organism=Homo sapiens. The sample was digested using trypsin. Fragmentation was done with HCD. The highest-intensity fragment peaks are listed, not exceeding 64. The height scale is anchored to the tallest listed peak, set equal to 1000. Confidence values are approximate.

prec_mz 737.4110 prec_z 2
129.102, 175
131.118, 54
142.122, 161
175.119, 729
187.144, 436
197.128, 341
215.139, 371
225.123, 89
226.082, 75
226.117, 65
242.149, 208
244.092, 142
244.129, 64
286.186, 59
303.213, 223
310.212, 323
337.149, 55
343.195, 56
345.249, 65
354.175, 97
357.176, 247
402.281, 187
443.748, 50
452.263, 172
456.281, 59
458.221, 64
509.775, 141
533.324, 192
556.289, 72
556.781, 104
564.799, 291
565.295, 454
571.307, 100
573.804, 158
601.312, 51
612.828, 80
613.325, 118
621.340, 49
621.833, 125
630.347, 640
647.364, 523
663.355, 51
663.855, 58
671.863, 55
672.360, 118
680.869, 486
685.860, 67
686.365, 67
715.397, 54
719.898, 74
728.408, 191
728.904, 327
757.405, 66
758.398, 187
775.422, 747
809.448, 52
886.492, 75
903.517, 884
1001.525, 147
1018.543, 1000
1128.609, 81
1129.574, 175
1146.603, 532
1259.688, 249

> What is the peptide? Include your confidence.
ITLQDKQNMVKR
Conf.: secure
Other contenders: none

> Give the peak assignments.
* 175.119 = y1
* 187.144 = a2
* 197.128 = b2-H2O
* 215.139 = b2
* 242.149 = int(LQ)
* 244.092 = int(QD)
* 244.129 = int(DK)
* 286.186 = y2-NH3
* 303.213 = y2
* 310.212 = b3-H2O
* 343.195 = int(TLQ)
* 357.176 = int(LQD)
* 402.281 = y3
* 443.748 = y7-NH3++
* 452.263 = y7++
* 456.281 = b4
* 458.221 = int(TLQD)
* 509.775 = y8++
* 533.324 = y4
* 564.799 = y9-H2O++
* 565.295 = y9-NH3++
* 571.307 = b5
* 573.804 = y9++
* 621.340 = y10-H2O++
* 621.833 = y10-NH3++
* 630.347 = y10++
* 647.364 = y5
* 671.863 = y11-H2O++
* 672.360 = y11-NH3++
* 680.869 = y11++
* 728.408 = prec-H2O++
* 728.904 = prec-NH3++
* 758.398 = y6-NH3
* 775.422 = y6
* 809.448 = b7-H2O
* 886.492 = y7-NH3
* 903.517 = y7
* 1001.525 = y8-NH3
* 1018.543 = y8
* 1129.574 = y9-NH3
* 1146.603 = y9
* 1259.688 = y10